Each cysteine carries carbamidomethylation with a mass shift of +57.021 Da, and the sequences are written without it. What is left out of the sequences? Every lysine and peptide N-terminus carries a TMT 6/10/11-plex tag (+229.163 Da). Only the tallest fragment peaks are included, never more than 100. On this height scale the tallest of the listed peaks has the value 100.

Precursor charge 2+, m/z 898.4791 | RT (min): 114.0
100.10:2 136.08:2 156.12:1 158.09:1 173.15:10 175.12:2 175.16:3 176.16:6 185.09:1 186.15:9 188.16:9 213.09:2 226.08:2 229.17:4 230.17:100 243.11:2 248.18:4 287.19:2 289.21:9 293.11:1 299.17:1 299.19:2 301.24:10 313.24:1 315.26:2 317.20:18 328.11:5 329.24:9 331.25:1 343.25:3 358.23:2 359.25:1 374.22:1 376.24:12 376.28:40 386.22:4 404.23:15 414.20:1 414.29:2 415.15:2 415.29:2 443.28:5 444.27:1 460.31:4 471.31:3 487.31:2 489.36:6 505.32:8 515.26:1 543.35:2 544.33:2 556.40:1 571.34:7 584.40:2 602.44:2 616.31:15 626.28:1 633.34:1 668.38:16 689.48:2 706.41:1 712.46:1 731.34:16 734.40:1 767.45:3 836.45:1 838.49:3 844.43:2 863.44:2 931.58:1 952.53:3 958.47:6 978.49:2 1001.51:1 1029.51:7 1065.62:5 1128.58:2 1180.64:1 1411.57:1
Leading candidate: SSPDDLNAVYEK
Est. probability: 0.99
Modified residues: only the fixed ones
Formula: C73[13C]8H128N16[15N]2O27
Calculated mass: 1794.9405 Da
Intensity explained: 69%
Bonds covered: 10 of 11
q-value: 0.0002
Neutral mass: 1794.944 Da
Order not shown by the fragments: P3-D4
Peak annotations: [(376.28, "y1"), (505.32, "y2"), (668.38, "y3"), (767.45, "y4"), (838.49, "y5"), (952.53, "y6"), (1065.62, "y7"), (1180.64, "y8"), (317.20, "b1"), (404.23, "b2"), (616.31, "b4"), (731.34, "b5"), (844.43, "b6"), (958.47, "b7"), (1029.51, "b8"), (1128.58, "b9"), (359.25, "y1-NH3"), (487.31, "y2-H2O"), (386.22, "b2-H2O"), (289.21, "a1"), (376.24, "a2"), (1001.51, "a8"), (185.09, "internal SP"), (213.09, "internal PD"), (293.11, "internal YE"), (299.17, "internal LNA"), (328.11, "internal PDD"), (414.20, "internal DLNA"), (415.15, "internal SPDD"), (626.28, "internal PDDLNA"), (136.08, "imm(Y)"), (230.17, "intact tag")]
Likely co-fragmented peptide: VNQYENQSLIK, charge 2, m/z 897.51; its peaks: b2 443.28, y2 489.36, b3 571.34, y3 602.44, y4 689.48, b4 734.40, b5 863.44, y6 931.58

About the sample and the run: The origin of the sample is Emiliania huxleyi. The peptides result from digestion with trypsin. Tandem mass spectra were obtained on Q Exactive HF by means of HCD fragmentation.